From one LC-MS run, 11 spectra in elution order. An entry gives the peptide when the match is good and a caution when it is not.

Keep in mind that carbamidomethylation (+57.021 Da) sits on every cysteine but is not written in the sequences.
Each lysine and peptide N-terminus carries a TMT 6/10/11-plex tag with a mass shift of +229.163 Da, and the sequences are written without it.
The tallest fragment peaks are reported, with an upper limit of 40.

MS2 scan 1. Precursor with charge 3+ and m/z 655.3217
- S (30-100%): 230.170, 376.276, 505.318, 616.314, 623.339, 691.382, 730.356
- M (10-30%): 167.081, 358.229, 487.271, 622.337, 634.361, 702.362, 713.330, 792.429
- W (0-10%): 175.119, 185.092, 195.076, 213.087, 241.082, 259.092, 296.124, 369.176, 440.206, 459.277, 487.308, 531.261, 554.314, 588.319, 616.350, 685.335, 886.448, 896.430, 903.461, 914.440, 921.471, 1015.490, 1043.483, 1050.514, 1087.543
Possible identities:
1. QEENPSEETGEEK | 0.99
PTMs: only the fixed ones
Precursor error: +0.4 ppm
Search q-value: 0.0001
Precursor neutral mass: 1962.943 Da
Peak assignments: internal-PS-H2O (167.08); internal-PS (185.09); whole tag (230.17); internal-EE-H2O (241.08); internal-EE (259.09); b1+ (358.23); y1+ (376.28); a2+ (459.28); b2+ (487.27); y2-H2O+ (487.31); y2+ (505.32); a3+ (588.32); b3+ (616.31); y3-H2O+ (616.35); y3+ (634.36); y4+ (691.38); a4+ (702.36); b4-NH3+ (713.33); b4+ (730.36); y5+ (792.43); a6+ (886.45); b6-H2O+ (896.43); y6-H2O+ (903.46); b6+ (914.44); y6+ (921.47); a7+ (1015.49); b7+ (1043.48); y7+ (1050.51)

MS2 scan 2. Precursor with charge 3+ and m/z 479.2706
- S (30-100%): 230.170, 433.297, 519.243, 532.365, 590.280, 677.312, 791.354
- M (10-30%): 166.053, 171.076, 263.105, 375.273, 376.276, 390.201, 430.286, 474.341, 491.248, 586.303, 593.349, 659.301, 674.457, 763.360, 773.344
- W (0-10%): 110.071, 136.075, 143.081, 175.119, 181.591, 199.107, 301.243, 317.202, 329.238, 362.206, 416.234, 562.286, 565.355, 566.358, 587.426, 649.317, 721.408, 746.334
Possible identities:
1. CEASNIVGK | 0.99
PTMs: only the fixed ones
Precursor error: -0.5 ppm
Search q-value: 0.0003
Precursor neutral mass: 1434.790 Da
Peak assignments: whole tag (230.17); a1+ (362.21); y1+ (376.28); b1+ (390.20); y2+ (433.30); a2+ (491.25); b2+ (519.24); y3+ (532.37); a3+ (562.29); b3+ (590.28); a4+ (649.32); b4-H2O+ (659.30); b4+ (677.31); a5+ (763.36); b5-H2O+ (773.34); b5+ (791.35)

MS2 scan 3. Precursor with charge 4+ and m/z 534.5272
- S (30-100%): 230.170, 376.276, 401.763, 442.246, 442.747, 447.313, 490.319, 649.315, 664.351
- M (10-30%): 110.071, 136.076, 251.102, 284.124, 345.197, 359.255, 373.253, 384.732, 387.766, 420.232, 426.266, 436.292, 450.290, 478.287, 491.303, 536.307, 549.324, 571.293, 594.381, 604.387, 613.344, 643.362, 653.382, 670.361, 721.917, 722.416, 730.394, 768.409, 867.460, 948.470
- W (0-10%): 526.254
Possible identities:
1. DLGQSHSDLDM[Oxidation]PFAK | 0.99
PTMs: oxidation on M11
Precursor error: +1.2 ppm
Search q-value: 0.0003
Precursor neutral mass: 2134.080 Da
Peak assignments: imm H (110.07); whole tag (230.17); b1+ (345.20); y1+ (376.28); y2+ (447.31); b8-H2O++ (526.25); y3+ (594.38); b4+ (643.36); b10++ (649.32); b5+ (730.39); b6+ (867.46)

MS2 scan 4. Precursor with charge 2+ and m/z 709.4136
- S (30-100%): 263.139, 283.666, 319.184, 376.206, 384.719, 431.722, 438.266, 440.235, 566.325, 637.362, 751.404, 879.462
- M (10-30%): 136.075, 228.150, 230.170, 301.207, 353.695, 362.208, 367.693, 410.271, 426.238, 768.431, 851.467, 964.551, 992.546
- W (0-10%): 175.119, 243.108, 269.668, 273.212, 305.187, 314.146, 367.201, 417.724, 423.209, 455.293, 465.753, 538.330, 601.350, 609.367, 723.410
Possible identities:
1. SLGNVETLTVR | 0.60
2. something else | 0.40
Precursor neutral mass: 1416.813 Da
Peak assignments: y1+ (175.12); whole tag (230.17); b4+ (601.35)

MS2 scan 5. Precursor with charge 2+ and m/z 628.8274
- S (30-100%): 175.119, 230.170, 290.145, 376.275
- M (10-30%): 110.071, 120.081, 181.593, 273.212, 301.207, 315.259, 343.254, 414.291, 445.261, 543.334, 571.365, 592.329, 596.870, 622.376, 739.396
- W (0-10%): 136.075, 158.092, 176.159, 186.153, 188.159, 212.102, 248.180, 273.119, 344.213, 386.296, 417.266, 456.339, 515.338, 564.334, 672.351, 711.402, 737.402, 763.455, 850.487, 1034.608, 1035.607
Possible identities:
1. NTFFLDDR | 0.99
PTMs: only the fixed ones
Precursor error: +0.2 ppm
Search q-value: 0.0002
Precursor neutral mass: 1255.640 Da
Peak assignments: imm F (120.08); y1-NH3+ (158.09); y1+ (175.12); whole tag (230.17); y2-NH3+ (273.12); y2+ (290.15); b1+ (344.21); a2+ (417.27); b2+ (445.26); a3+ (564.33); b3+ (592.33); a4+ (711.40); b4+ (739.40)

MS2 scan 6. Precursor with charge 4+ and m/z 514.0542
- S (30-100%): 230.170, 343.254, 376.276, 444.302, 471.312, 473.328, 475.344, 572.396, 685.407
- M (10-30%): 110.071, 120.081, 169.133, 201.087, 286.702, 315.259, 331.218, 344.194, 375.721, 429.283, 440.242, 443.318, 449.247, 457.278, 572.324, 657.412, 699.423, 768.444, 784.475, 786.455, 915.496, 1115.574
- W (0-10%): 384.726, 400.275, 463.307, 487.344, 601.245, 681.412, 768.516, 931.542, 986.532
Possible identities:
1. TLAPSSEAEVAPVPVK | 0.99
PTMs: only the fixed ones
Precursor error: +0.2 ppm
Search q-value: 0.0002
Precursor neutral mass: 2052.188 Da
Peak assignments: internal-EA (201.09); whole tag (230.17); y3++ (286.70); b1+ (331.22); y1+ (376.28); b2+ (444.30); y2+ (475.34); a3+ (487.34); y3+ (572.40); internal-PSSEAE (601.25); b5-H2O+ (681.41); b5+ (699.42); b6-H2O+ (768.44); y5+ (768.52); b6+ (786.46); b7+ (915.50); b8+ (986.53); b9+ (1115.57)

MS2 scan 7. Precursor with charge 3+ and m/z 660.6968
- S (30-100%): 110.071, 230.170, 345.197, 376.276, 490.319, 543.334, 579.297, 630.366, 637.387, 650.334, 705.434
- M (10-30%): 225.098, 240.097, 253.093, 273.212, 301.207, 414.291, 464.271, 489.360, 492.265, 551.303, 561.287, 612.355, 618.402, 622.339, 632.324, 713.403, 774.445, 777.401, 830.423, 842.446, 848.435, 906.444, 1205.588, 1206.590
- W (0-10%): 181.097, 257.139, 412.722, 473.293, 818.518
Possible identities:
1. AIESM[Oxidation]EQQLSELK | 0.99
PTMs: oxidation on M5
Precursor error: +1.8 ppm
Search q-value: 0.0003
Precursor neutral mass: 1979.069 Da
Peak assignments: whole tag (230.17); a1+ (273.21); b1+ (301.21); y1+ (376.28); b2+ (414.29); y2+ (489.36); b3+ (543.33); b4-H2O+ (612.36); y3+ (618.40); b4+ (630.37); y4+ (705.43); b5-CH4SO+ (713.40); b5+ (777.40); y5+ (818.52); b6-CH4SO+ (842.45); b6+ (906.44)
Further peaks fit a co-eluting peptide: DFSAPTLEDHFNK, 3+, precursor 660.35. Ions: y2+ (490.32); b2+ (492.27); b3+ (579.30); y3+ (637.39); b4+ (650.33); y4+ (774.45); b6+ (848.44); b9+ (1205.59)

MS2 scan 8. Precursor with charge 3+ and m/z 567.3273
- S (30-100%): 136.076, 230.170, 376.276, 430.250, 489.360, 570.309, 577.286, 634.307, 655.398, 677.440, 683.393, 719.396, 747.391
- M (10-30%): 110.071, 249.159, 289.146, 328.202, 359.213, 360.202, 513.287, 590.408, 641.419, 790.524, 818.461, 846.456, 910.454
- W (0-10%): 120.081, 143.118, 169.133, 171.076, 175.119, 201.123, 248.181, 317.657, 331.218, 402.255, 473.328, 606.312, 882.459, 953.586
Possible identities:
1. EAM[Oxidation]GIYISTLK | 0.99
PTMs: oxidation on M3
Precursor error: -1.8 ppm
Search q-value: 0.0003
Precursor neutral mass: 1698.960 Da
Peak assignments: imm Y (136.08); internal-IS (201.12); whole tag (230.17); a1+ (331.22); b1+ (359.21); y1+ (376.28); a2+ (402.26); b2+ (430.25); y2+ (489.36); b3-CH4SO+ (513.29); b4-CH4SO+ (570.31); b3+ (577.29); y3+ (590.41); a4+ (606.31); b4+ (634.31); y4+ (677.44); b5-CH4SO+ (683.39); a5+ (719.40); b5+ (747.39); y5+ (790.52); b6-CH4SO+ (846.46); a6+ (882.46); b6+ (910.45); y6+ (953.59)

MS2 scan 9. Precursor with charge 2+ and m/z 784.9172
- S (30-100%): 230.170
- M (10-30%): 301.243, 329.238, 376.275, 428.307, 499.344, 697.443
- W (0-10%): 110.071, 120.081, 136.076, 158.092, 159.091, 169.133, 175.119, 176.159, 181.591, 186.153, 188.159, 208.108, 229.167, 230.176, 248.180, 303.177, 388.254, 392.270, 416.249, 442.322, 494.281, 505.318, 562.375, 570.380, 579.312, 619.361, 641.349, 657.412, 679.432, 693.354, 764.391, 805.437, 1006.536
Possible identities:
1. WYNAWNEK | 0.99
PTMs: only the fixed ones
Precursor error: +0.6 ppm
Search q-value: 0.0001
Precursor neutral mass: 1567.820 Da
Peak assignments: imm Y (136.08); imm W (159.09); whole tag (230.17); y1+ (376.28); a1+ (388.25); b1+ (416.25); y2+ (505.32); b2+ (579.31); y3+ (619.36); b3+ (693.35); b4+ (764.39); y4+ (805.44)

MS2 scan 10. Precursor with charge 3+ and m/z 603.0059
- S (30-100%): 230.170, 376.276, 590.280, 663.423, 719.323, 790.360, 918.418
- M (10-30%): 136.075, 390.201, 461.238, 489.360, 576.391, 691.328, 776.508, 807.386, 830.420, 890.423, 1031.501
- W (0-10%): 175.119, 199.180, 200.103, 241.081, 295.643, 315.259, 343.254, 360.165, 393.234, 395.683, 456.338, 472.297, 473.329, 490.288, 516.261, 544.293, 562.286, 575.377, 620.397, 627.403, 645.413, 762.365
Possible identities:
1. CAEEAQLISSLK | 0.99
PTMs: only the fixed ones
Precursor error: -0.2 ppm
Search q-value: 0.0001
Precursor neutral mass: 1805.996 Da
Peak assignments: internal-AQ (200.10); whole tag (230.17); y1+ (376.28); b1+ (390.20); b2+ (461.24); y2+ (489.36); a3+ (562.29); y3+ (576.39); b3+ (590.28); y4-H2O+ (645.41); y4+ (663.42); a4+ (691.33); b4+ (719.32); a5+ (762.37); y5+ (776.51); b5+ (790.36); a6+ (890.42); b6+ (918.42); b7+ (1031.50)

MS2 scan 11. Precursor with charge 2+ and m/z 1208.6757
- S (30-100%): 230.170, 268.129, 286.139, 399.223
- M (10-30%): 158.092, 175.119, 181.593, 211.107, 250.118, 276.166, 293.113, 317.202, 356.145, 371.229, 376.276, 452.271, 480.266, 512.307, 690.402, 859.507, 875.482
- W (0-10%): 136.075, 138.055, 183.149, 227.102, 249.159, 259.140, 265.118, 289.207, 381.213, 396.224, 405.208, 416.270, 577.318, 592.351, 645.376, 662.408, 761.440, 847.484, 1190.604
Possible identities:
1. SYPIANIPEELTPVATDK | 0.99
PTMs: only the fixed ones
Precursor error: +2.7 ppm
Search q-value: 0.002
Precursor neutral mass: 2415.337 Da
Peak assignments: imm Y (136.08); whole tag (230.17); a1+ (289.21); b1+ (317.20); internal-PEE (356.15); y1+ (376.28); internal-PIAN (396.22); a2+ (452.27); b2+ (480.27); b3+ (577.32); y3+ (592.35); y4-H2O+ (645.38); a4+ (662.41); b4+ (690.40); b5+ (761.44); a6+ (847.48); y6+ (859.51); b6+ (875.48)

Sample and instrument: Sample species: Sus scrofa domesticus. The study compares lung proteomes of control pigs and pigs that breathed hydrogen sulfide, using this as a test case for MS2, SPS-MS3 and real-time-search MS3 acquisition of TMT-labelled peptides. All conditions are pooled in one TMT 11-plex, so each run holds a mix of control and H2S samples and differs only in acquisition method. Lung proteins extracted by boiling in SDS/NP-40 lysis buffer, BCA and in-gel quantitation, TMT 11-plex labelling, peptide fractionation, Orbitrap LC-MS with MS2, SPS-MS3 or RTS-MS3 acquisition. Conditions of this sample: material: lung tissue; tmt mix: control and hydrogen sulfide inhalation lung samples; fraction: fraction 4. Proteolysis: trypsin. Which instrument and fragmentation? Orbitrap Fusion Lumos and HCD.